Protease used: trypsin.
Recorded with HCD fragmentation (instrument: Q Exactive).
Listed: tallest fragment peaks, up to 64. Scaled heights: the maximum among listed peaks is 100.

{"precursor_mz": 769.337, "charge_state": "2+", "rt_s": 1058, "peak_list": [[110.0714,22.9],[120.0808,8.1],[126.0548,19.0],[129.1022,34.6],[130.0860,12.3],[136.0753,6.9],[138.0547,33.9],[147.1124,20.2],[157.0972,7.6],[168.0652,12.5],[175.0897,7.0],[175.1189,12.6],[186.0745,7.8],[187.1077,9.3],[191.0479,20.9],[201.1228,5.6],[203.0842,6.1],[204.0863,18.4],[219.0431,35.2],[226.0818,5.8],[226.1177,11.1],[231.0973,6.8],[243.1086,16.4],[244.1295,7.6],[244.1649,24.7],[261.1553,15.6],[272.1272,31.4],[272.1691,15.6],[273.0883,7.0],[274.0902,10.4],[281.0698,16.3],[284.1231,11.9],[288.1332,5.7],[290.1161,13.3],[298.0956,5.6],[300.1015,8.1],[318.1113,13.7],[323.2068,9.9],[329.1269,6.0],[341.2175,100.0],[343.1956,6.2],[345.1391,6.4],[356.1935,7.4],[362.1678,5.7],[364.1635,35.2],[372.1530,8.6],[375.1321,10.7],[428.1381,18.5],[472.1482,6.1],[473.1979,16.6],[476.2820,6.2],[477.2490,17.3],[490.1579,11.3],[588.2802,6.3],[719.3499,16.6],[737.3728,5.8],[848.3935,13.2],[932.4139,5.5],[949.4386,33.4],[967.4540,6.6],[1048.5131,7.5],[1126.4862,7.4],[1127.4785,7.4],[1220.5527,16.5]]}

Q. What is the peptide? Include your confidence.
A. DCVGDVTENQICNK
Confidence: 99%

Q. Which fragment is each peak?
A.
y1-H2O 129.1022
y1-NH3 130.0860
y1 147.1124
a2 191.0479
b2 219.0431
y2-NH3 244.1295
y2 261.1553
a3 290.1161
b3-H2O 300.1015
b3 318.1113
TEN internal 345.1391
NQI internal 356.1935
y3 364.1635
ENQ internal 372.1530
b4 375.1321
b5-H2O 472.1482
TENQ internal 473.1979
y4 477.2490
b5 490.1579
y5-NH3 588.2802
y6 719.3499
y7 848.3935
y8-NH3 932.4139
y8 949.4386
y9 1048.5131
y11 1220.5527